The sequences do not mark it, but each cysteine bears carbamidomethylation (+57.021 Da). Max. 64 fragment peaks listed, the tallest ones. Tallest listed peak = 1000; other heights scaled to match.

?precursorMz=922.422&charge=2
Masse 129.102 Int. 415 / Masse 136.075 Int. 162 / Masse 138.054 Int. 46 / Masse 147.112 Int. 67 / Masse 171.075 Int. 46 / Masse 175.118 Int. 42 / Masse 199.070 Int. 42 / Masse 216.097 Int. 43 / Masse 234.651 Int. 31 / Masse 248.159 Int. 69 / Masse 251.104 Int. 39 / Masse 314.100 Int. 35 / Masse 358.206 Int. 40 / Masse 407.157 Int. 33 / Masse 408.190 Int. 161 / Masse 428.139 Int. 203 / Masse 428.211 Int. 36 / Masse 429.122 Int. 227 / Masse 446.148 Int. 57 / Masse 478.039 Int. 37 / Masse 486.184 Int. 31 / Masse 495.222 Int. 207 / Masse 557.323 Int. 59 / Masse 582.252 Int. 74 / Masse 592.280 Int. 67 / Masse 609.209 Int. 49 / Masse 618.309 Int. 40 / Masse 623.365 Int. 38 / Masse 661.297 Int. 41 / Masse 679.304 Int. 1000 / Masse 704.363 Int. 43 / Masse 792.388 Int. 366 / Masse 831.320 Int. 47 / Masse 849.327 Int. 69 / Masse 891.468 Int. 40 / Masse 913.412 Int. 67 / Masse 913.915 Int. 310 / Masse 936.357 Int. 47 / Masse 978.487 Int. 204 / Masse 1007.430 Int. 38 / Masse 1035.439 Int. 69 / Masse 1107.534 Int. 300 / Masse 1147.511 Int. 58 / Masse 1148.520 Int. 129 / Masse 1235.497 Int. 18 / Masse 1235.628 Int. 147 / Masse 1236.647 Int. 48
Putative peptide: QSDDYKESVLPSSCTK
Match confidence: almost certain
PTMs: only the fixed ones; Elemental formula: C76H122N20O31S; Calculated monoisotopic mass: 1842.8306 Da; Matched intensity: 86%; Cleavages seen: 13 of 15; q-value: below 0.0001; Order taken from the database: Q1-S2
Fragment ions: 129.102 [y1-H2O]; 136.075 [imm(Y)]; 147.112 [y1]; 199.070 [b2-NH3]; 216.097 [b2]; 248.159 [y2]; 314.100 [b3-NH3]; 408.190 [y3]; 428.139 [b4-H2O]; 429.122 [b4-NH3]; 446.148 [b4]; 495.222 [y4]; 582.252 [y5]; 609.209 [b5]; 618.309 [y11(2+)]; 661.297 [y6-H2O]; 679.304 [y6]; 792.388 [y7]; 849.327 [b7-NH3]; 891.468 [y8]; 913.412 [parent-H2O(2+)]; 913.915 [parent-NH3(2+)]; 936.357 [b8-NH3]; 978.487 [y9]; 1035.439 [b9-NH3]; 1107.534 [y10]; 1147.511 [b10-H2O]; 1148.520 [b10-NH3]; 1235.628 [y11]

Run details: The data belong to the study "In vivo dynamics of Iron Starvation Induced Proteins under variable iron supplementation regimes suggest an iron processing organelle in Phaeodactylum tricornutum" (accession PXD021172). The biological source of the sample is Phaeodactylum tricornutum. Sample conditions: material: cells. Proteolysis: trypsin. The instrument in this experiment was Q Exactive Plus.